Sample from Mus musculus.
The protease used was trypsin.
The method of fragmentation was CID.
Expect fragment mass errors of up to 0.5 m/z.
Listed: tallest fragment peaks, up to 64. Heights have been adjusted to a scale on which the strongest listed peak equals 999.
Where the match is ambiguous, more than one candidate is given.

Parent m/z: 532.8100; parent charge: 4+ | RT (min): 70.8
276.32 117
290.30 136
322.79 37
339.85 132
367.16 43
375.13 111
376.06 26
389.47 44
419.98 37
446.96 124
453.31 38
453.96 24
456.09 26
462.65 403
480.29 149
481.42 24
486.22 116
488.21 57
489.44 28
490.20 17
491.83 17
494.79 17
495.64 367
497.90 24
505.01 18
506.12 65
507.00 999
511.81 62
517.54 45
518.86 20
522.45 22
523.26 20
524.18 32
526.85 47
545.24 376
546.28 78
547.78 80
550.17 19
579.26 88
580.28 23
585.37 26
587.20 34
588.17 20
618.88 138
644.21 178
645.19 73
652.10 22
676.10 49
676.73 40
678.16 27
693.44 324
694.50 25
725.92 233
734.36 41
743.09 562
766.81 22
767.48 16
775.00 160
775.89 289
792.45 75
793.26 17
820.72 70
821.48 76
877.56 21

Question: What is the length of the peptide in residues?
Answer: 17 residues.

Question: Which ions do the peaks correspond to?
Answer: y2 +TR = 276.32 | y3 +V = 375.13 | y4 +L = 488.21 | y5 +G = 545.24 | y6 +V = 644.21 | y11++ = 618.88 | y13++ +VD = 725.92 | y14++ +V = 775.89 | b1 +(tmt)-H = 367.16 | b2 +L = 480.29 | b3 +V = 579.26 | b3++ = 290.30 | b4++ +V = 339.85 | b6++ +VD = 446.96 | b10++ = 693.44 | b10+++ = 462.65 | b11++ +V = 743.09 | b11+++ = 495.64 | b12++ +V = 792.45 | b13+++ +G = 547.78 | b14++ +L = 877.56 | y3 isotope = 376.06 | b2 isotope = 481.42 | y5 isotope = 546.28 | b3 isotope = 580.28 | y6 isotope = 645.19

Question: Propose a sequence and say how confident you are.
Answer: (tmt)-HLVVVDNHNQVVGLVTR
Confidence: 99%